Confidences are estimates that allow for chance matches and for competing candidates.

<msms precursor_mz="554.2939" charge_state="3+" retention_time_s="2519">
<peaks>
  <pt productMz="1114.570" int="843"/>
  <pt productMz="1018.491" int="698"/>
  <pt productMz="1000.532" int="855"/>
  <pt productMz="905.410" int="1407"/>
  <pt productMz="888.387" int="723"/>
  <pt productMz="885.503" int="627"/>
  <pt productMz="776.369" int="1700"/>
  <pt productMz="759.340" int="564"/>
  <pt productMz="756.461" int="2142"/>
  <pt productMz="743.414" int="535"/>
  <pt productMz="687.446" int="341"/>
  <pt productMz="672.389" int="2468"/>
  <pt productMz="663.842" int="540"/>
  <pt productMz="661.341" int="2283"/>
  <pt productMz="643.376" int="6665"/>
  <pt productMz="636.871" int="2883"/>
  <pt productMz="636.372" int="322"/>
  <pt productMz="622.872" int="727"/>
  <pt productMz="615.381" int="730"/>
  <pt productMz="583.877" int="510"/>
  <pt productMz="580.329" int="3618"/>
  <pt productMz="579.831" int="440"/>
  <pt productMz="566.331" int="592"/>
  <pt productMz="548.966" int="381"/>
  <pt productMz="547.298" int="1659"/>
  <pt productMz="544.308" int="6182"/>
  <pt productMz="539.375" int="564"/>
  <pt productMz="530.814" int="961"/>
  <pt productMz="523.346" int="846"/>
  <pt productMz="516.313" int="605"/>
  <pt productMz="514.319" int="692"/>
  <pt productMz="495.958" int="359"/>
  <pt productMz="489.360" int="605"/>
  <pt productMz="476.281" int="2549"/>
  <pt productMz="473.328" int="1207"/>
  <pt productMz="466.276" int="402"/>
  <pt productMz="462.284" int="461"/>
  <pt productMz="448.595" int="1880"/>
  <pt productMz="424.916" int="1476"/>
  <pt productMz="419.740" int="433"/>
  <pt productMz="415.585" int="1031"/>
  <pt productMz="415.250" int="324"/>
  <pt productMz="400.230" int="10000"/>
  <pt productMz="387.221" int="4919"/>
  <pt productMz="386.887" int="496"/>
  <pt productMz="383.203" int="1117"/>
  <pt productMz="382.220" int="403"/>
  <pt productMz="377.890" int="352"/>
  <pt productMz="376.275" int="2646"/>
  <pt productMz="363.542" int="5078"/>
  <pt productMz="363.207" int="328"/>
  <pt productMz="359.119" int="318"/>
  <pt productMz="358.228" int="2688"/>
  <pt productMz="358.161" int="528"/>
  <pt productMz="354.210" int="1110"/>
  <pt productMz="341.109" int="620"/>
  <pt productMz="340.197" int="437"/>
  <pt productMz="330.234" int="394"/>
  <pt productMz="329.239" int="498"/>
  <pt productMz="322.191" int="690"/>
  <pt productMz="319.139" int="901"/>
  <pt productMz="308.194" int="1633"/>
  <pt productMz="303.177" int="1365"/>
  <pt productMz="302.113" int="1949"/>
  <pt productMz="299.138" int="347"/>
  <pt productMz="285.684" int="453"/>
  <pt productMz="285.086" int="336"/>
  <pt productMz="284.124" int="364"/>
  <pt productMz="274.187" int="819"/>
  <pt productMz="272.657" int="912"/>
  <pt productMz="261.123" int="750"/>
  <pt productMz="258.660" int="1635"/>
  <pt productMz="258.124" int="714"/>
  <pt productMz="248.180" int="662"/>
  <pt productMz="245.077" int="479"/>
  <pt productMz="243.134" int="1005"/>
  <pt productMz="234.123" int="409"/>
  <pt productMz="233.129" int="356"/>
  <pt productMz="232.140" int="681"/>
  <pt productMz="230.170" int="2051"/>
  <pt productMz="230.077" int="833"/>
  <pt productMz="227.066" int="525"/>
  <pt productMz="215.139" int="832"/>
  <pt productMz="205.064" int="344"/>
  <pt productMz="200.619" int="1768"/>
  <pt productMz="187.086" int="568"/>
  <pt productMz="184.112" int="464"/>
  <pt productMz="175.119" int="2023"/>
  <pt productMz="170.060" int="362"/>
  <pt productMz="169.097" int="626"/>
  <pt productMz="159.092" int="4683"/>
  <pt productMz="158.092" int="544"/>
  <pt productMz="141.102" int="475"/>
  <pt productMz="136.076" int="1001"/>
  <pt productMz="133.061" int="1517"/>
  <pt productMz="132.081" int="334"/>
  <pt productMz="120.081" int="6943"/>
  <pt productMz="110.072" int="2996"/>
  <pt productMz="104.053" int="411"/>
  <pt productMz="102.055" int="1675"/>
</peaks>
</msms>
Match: [TMT6plex]-QWVLEDNFPAGR (0.99)
Elemental formula: C73[13C]4H114N19[15N]O21 | Monoisotopic mass: 1659.8572 Da | Precursor error: +1.6 ppm | Share of listed intensity explained: 52% | Backbone bonds with an ion: 11 of 11 | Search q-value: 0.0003 | Neutral mass: 1659.860 Da | Order taken from the database: none
Fragment matches:
| m/z | ion |
|---|---|
| 102.055 | imm(E) |
| 120.081 | imm(F) |
| 141.102 | internal-PA-28 |
| 158.092 | y1-17 |
| 159.092 | imm(W) |
| 169.097 | internal-PA |
| 175.119 | y1 |
| 200.619 | y4(2+) |
| 215.139 | internal-LE-28 |
| 227.066 | internal-ED-18 |
| 230.077 | internal-DN |
| 230.170 | whole tag |
| 232.140 | y2 |
| 243.134 | internal-LE |
| 245.077 | internal-ED |
| 303.177 | y3 |
| 330.234 | a1 |
| 341.109 | internal-EDN-18 |
| 358.161 | internal-LED |
| 358.228 | b1 |
| 359.119 | internal-EDN |
| 382.220 | y4-18 |
| 383.203 | y4-17 |
| 400.230 | y4 |
| 516.313 | a2 |
| 544.308 | b2 |
| 547.298 | y5 |
| 615.381 | a3 |
| 643.376 | b3 |
| 661.341 | y6 |
| 756.461 | b4 |
| 759.340 | y7-17 |
| 776.369 | y7 |
| 885.503 | b5 |
| 888.387 | y8-17 |
| 905.410 | y8 |
| 1000.532 | b6 |
| 1018.491 | y9 |
| 1114.570 | b7 |

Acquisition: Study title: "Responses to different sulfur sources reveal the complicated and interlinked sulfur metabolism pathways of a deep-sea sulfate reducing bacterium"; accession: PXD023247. Sample: Oceanidesulfovibrio marinus. Sample details: run type: fraction series; strain: CS1; material: cells. Cleavage enzyme: trypsin. Instrument = Q Exactive Plus; fragmentation = HCD.